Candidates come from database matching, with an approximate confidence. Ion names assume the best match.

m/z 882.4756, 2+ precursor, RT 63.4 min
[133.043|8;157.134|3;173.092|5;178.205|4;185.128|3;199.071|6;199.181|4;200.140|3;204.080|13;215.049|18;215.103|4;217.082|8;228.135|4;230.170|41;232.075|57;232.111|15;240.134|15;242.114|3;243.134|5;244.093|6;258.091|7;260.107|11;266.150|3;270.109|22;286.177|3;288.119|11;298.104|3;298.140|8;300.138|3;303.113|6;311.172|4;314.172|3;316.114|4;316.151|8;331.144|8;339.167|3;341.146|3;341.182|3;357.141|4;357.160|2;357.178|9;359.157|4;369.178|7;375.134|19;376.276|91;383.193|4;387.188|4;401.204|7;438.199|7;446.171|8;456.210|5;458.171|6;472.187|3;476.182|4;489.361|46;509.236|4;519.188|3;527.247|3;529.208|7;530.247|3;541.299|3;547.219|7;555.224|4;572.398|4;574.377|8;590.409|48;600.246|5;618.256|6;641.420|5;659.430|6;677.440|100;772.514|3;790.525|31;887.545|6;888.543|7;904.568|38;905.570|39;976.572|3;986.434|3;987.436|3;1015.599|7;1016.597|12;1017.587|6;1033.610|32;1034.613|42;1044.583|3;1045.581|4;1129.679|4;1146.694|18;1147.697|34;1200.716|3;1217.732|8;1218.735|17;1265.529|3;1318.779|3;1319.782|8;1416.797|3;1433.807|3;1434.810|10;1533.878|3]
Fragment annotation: y1 +K(tmt) 376.276, y2 +L 489.361, y3 +T 590.409, y4 +S 677.440, y5 +L 790.525, y6 +N 904.568, y7 +E 1033.610, y8 +L 1146.694, y9 +A 1217.732, y10 +T 1318.779, y11 +D 1433.807, b2 +AC(cam) 232.075, b3 +V 331.144, b4 +D 446.171, b5 +T 547.219, b6 +A 618.256, y3-H2O 572.398, y4-H2O 659.430, y5-H2O 772.514, y6-NH3 887.545, y7-H2O 1015.599, y9-NH3 1200.716, b5-H2O 529.208, b6-H2O 600.246, a2 204.080, int. AL-CO 157.134, int. TA 173.092, int. AL 185.128, int. DT-H2O 199.071, int. NL-CO 200.140, int. VD 215.103, int. DT 217.082, int. NL 228.135, int. C(cam)V-CO 232.111, int. LE 243.134, int. EN 244.093, int. C(cam)V 260.107, int. DTA-H2O 270.109, int. TAL 286.177, int. DTA 288.119, int. VDT-H2O 298.140, int. ALE 314.172, int. VDT 316.151, int. LEN-H2O 339.167, int. LEN 357.178, int. C(cam)VD 375.134, int. VDTA 387.188, int. DTAL 401.204, int. C(cam)VDT 476.182, imm. C(cam) 133.043, cleaved tag 230.170, y6-NH3 iso1 888.543, y6 iso1 905.570, y7 iso1 1034.613
Best hit: AC(cam)VDTALENLSTLK(tmt) - 99%
Mods: carbamidomethylation on C2 and a TMT 6/10/11-plex tag on K14
Elemental formula: C72[13C]4H131N18[15N]O26S
Calculated monoisotopic mass: 1762.9338 Da
Share of listed intensity explained: 76%
Protein match: Fatty acid synthase (Fasn, P19096)
Protein positions: 1221-1234
Species: Mus musculus
Order not shown by the fragments: A1-C2

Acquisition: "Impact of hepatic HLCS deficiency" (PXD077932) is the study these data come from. Sample: Mus musculus. Protein cleavage by trypsin. The mass spectrometer used was Orbitrap Fusion Lumos, with HCD as the fragmentation method.